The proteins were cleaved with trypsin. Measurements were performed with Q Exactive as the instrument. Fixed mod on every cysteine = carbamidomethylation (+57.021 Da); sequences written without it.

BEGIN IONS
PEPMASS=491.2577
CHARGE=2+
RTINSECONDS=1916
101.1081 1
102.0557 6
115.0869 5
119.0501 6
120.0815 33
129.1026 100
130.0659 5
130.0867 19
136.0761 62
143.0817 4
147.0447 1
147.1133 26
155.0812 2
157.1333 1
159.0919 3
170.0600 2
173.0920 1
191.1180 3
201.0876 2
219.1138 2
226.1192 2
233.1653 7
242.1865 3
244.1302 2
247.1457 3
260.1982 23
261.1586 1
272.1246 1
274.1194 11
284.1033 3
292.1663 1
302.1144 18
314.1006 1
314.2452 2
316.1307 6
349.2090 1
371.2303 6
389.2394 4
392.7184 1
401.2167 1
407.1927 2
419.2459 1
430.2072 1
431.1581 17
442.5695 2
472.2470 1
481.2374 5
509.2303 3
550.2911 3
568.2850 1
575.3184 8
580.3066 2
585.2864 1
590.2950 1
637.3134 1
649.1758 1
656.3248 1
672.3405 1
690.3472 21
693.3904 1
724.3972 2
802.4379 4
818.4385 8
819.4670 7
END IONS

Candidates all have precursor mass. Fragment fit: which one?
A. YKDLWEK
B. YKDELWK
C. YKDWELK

Option C. Matched b and y ions: 6 for A, 6 for B and 8 for C.

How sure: 0.99
Peak annotations:
  129.10 y1-H2O
  136.08 imm. Y
  147.11 y1
  260.20 y2
  690.35 y5
  130.09 y1-NH3
  431.16 int. DWE
  818.44 y6
  575.32 y4
  371.23 y3-H2O
  102.06 imm. E
  389.24 y3
  242.19 y2-H2O
  159.09 imm. W
  407.19 b3
  292.17 b2
  101.11 imm. K
  672.34 y5-H2O
  430.21 int. KDW
  401.22 y6-NH3++